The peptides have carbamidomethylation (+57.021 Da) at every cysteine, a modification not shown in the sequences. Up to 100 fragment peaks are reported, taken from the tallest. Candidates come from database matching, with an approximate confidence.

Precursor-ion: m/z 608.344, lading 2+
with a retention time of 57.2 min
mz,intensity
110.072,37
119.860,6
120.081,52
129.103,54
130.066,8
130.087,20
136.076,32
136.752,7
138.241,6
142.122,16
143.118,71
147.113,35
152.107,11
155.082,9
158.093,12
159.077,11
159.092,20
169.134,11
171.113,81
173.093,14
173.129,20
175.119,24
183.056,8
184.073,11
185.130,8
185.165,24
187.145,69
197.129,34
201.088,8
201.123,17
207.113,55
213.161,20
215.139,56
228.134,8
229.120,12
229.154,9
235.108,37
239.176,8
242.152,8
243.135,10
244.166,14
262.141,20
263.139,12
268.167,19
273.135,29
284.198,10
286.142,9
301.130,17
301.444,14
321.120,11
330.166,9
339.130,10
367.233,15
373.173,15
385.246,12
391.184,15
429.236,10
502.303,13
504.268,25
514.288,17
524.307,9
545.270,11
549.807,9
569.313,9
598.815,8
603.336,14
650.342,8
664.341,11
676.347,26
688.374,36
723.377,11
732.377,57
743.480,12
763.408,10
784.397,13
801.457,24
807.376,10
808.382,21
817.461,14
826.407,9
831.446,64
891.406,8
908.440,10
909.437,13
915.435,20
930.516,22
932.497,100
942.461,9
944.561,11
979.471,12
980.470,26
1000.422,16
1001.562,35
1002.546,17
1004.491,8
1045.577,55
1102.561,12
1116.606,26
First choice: VALTVEVLEDK
Estimated confidence: 99%
Molecular formula: C54H94N12O19
Monoisotopic mass: 1214.6758 Da
Bond coverage: 10 of 10
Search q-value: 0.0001
Source protein: Leukotriene A(4) hydrolase (lta4h, Q6NUX4)
Position in protein: 38-48
Organism: Danio rerio
Neutral mass: 1214.673 Da
What each peak is:
ion	m/z
y1	147.11
y2	262.14
y3	391.18
y4	504.27
y5	603.34
y6	732.38
y7	831.45
y8	932.50
y9	1045.58
y10	1116.61
b2	171.11
b3	284.20
b4	385.25
y1-H2O	129.10
y1-NH3	130.09
y3-H2O	373.17
y9-H2O 2+	514.29
y10-H2O 2+	549.81
b4-H2O	367.23
a2	143.12
internal-TVE	330.17
internal-TVEV	429.24

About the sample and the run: Sample organism: Danio rerio. Conditions of this sample: material: gastrointestinal tract. Protease: trypsin. The spectra come from Q Exactive HF, and fragmentation was by HCD.